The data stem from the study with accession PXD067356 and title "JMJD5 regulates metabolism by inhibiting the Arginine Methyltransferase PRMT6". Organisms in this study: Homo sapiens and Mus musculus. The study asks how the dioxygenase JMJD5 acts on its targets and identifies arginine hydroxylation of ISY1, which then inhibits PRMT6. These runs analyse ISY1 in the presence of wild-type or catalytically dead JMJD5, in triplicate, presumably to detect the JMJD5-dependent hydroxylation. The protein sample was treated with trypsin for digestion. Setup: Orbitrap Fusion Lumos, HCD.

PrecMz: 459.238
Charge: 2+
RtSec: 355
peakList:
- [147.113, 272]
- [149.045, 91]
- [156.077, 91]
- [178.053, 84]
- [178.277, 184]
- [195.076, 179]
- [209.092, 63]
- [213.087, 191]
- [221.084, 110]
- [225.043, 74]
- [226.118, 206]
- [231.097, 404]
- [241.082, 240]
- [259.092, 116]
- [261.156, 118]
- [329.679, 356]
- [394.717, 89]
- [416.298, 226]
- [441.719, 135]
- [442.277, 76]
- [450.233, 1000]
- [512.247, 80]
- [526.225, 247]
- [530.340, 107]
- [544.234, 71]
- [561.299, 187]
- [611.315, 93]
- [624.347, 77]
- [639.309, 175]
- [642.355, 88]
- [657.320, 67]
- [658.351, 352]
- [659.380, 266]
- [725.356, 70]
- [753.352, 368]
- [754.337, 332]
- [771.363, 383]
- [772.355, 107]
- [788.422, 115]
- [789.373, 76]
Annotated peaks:
147.113,y1 +K
261.156,y2 +N
530.340,y4 +RL
659.380,y5 +E
788.422,y6 +E
394.717,y6++
259.092,b2 +EE
544.234,b4 +ER
657.320,b5 +L
771.363,b6 +N
642.355,y5-NH3
241.082,b2-H2O
526.225,b4-H2O
639.309,b5-H2O
753.352,b6-H2O
754.337,b6-NH3
231.097,a2
450.233,precursor-H2O++
Candidate: EEERLNK [0.99]
Chemical formula: C37H64N12O15 | Calculated mass: 916.4614 Da | Intensity explained: 59% | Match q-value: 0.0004